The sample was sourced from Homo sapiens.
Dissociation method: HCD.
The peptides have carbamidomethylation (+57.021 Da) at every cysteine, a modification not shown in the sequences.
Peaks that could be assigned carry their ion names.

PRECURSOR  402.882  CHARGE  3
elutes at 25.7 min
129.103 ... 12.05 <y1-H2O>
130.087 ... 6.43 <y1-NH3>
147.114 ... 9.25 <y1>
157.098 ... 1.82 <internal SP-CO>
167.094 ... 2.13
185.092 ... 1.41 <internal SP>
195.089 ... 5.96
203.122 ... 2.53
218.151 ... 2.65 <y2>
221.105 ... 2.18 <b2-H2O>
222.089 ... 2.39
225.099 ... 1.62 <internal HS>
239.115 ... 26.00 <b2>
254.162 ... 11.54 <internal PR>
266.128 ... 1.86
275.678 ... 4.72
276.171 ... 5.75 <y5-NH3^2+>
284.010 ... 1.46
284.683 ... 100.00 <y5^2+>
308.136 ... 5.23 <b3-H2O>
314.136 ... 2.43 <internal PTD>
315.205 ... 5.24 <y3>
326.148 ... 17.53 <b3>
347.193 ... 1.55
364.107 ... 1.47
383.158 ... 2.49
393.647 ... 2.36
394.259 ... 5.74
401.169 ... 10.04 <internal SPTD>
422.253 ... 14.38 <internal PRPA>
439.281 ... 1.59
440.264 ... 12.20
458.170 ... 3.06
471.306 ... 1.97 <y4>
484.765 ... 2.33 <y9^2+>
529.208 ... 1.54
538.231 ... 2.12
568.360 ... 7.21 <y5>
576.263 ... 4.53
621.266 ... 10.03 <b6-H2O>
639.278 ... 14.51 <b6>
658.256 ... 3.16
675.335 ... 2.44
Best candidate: THSPTDPRPAK (0.99)
Mods: none; Chemical formula: C51H83N17O17; Matched intensity: 81%; Cleavages seen: 7 of 10; Protein: Myosin light chain kinase 2, skeletal/cardiac muscle (MYLK2, Q9H1R3); Protein positions: 182-192